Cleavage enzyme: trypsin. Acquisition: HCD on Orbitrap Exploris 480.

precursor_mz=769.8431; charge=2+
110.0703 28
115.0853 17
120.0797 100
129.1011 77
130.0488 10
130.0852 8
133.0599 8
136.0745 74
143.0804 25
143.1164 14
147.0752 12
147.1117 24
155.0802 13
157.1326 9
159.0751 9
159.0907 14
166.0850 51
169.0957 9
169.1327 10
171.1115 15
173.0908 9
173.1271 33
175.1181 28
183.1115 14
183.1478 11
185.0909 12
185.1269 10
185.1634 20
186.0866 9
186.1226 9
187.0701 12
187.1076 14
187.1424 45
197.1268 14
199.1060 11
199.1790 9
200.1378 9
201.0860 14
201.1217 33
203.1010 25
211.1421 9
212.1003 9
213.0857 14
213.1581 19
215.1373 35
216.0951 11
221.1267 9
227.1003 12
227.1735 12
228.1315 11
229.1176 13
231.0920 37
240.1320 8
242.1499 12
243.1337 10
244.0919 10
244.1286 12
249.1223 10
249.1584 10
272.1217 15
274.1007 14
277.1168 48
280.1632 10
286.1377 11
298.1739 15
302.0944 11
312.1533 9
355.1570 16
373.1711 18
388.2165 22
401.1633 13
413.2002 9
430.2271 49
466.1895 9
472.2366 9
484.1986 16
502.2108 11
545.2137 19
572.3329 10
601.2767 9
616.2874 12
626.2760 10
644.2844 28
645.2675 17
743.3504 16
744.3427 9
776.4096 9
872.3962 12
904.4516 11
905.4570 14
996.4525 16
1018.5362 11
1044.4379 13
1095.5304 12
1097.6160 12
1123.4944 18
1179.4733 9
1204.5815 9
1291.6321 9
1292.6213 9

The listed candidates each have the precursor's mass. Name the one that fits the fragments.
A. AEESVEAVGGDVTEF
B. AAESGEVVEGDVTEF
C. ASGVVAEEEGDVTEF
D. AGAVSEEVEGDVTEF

Option B.

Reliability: 99%
Peak identities: imm(F) at 120.0797, y1 at 166.0850, y2-H2O at 277.1168, b7 at 644.2844, b2 at 143.0804, b6 at 545.2137, internal SGEV at 373.1711, a2 at 115.0853, b8 at 743.3504, b3 at 272.1217, internal ESG at 274.1007, b11 at 1044.4379, internal VEGD at 401.1633, a7 at 616.2874, b9 at 872.3962, a3 at 244.1286, internal EGD at 302.0944, internal GEV at 286.1377, b7-H2O at 626.2760